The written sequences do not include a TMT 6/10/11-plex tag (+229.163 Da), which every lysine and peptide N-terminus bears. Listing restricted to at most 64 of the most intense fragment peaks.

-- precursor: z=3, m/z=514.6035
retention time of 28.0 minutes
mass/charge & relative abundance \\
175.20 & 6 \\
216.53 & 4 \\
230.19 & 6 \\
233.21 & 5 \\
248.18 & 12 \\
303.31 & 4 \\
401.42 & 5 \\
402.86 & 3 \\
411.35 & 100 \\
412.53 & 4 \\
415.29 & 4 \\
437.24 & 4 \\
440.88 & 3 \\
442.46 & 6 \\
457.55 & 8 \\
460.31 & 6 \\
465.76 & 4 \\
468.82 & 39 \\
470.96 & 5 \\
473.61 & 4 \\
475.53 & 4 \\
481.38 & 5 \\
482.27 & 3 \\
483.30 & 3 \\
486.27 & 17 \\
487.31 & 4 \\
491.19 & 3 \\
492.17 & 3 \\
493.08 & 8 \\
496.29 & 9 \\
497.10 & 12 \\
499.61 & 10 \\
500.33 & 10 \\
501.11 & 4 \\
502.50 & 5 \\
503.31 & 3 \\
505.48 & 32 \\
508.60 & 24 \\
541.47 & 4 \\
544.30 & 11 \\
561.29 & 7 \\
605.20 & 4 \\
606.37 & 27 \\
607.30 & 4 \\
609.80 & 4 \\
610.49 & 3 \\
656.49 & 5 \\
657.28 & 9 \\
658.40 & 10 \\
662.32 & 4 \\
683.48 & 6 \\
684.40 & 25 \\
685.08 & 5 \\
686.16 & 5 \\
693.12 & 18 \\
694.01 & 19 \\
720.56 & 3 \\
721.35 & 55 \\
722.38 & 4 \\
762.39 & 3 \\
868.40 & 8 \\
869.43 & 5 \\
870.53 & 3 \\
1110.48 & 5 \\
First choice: FNDDFIETRR
Reliability: 99%
Error: +3.2 ppm; Bonds covered: 6 of 9; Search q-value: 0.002; Order taken from the database: F1-D3, T8-R9
Peak identities: 175.20 [y1 +R] | 561.29 [y4 +ETR] | 411.35 [y6 2+ +FI] | 468.82 [y7 2+ +D] | 721.35 [b4] | 868.40 [b5 +F] | 1110.48 [b7 +IE] | 684.40 [b9 2+ +TR] | 415.29 [y3-NH3] | 544.30 [y4-NH3] | 657.28 [y5-NH3] | 606.37 [b3 or b8 2+] | 508.60 [precursor-H2O 3+] | 722.38 [b4 isotope] | 869.43 [b5 isotope]

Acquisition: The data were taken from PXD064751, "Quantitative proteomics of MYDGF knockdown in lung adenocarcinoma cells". The sample was prepared from Homo sapiens. Proteins were subjected to digestion with trypsin. Fragment spectra were generated by CID and measured on Orbitrap Fusion Lumos. Fragment tolerance: 0.5 m/z.